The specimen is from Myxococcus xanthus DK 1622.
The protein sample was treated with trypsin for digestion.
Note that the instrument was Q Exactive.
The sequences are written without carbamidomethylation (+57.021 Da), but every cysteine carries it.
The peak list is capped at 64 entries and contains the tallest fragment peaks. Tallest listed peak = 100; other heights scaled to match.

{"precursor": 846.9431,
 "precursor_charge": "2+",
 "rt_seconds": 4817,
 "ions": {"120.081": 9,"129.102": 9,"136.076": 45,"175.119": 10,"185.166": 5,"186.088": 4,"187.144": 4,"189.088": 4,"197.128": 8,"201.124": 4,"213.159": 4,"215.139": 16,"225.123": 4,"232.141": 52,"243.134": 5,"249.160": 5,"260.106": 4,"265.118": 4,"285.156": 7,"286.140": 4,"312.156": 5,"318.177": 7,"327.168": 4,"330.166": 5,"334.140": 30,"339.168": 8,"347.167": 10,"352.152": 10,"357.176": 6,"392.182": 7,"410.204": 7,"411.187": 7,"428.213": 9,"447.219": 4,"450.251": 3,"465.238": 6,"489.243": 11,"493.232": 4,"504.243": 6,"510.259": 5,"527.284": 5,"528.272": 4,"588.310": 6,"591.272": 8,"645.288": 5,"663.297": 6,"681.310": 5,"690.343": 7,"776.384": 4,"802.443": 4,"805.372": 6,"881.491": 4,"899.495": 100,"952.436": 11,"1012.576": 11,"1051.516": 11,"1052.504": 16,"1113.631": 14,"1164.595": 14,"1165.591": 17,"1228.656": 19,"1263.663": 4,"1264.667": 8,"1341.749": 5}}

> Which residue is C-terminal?
The residue is arginine (R).

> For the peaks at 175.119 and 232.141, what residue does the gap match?
The gap comes to 57.022. The residue that fits is glycine (G), residue mass 57.021.

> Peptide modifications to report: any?
No, none to report.

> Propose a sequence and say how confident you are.
STYLDTLPTLVAADGR (confidence 0.99)

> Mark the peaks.
899.495: y9
232.141: y2
136.076: imm Y
334.140: b3-H2O
1228.656: y12
215.139: internal TL
1113.631: y11
1012.576: y10
489.243: y5
347.167: y3
175.119: y1
352.152: b3
197.128: internal TL-H2O
392.182: internal YLD
588.310: y6
357.176: internal VAAD
465.238: b4
663.297: b6-H2O
1341.749: y13
185.166: internal LV-CO
312.156: internal LDT-H2O
330.166: internal LDT
681.310: b6
802.443: y8
189.088: b2
776.384: b7-H2O
213.159: internal LV
881.491: y9-H2O
187.144: internal TL-CO
493.232: internal TYLD
447.219: b4-H2O
265.118: internal TY
450.251: y9²⁺